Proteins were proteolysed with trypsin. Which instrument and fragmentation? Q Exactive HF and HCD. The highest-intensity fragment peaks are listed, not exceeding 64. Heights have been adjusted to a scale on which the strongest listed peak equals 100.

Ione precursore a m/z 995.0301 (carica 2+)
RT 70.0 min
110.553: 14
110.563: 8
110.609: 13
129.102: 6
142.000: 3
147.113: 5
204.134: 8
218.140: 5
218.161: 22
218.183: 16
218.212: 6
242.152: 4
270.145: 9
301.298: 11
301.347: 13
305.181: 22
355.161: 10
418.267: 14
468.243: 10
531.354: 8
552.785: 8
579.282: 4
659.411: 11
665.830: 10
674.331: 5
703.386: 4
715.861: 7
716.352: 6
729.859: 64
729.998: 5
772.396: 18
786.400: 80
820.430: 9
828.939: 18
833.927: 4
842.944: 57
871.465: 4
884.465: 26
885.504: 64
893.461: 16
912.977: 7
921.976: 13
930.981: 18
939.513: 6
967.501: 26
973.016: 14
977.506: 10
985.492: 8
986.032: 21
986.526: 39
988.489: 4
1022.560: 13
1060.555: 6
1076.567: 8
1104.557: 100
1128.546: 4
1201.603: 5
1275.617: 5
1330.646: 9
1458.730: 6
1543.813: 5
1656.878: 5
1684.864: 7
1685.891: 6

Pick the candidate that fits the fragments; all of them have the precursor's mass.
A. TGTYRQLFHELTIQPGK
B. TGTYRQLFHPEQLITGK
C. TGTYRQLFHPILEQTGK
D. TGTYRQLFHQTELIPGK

B, which is TGTYRQLFHPEQLITGK. Matched b and y fragment ions: 11 for A, 23 for B, 15 for C and 11 for D.

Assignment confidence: 0.99
Annotated peaks: 129.102 -> y1-H2O; 147.113 -> y1; 204.134 -> y2; 242.152 -> internal-QL; 305.181 -> y3; 355.161 -> internal-PEQ; 418.267 -> y4; 468.243 -> internal-PEQL; 531.354 -> y5; 552.785 -> b9++; 579.282 -> b5; 659.411 -> y6; 665.830 -> b11++; 729.859 -> b12++; 786.400 -> b13++; 820.430 -> b7; 833.927 -> b14-H2O++; 842.944 -> b14++; 884.465 -> b15-H2O++; 885.504 -> y8; 893.461 -> b15++; 912.977 -> b16-H2O++; 921.976 -> b16++; 967.501 -> b8; 986.032 -> precursor-H2O++; 986.526 -> precursor-NH3++; 1022.560 -> y9; 1076.567 -> a9; 1104.557 -> b9; 1201.603 -> b10; 1330.646 -> b11; 1458.730 -> b12; 1656.878 -> a14; 1684.864 -> b14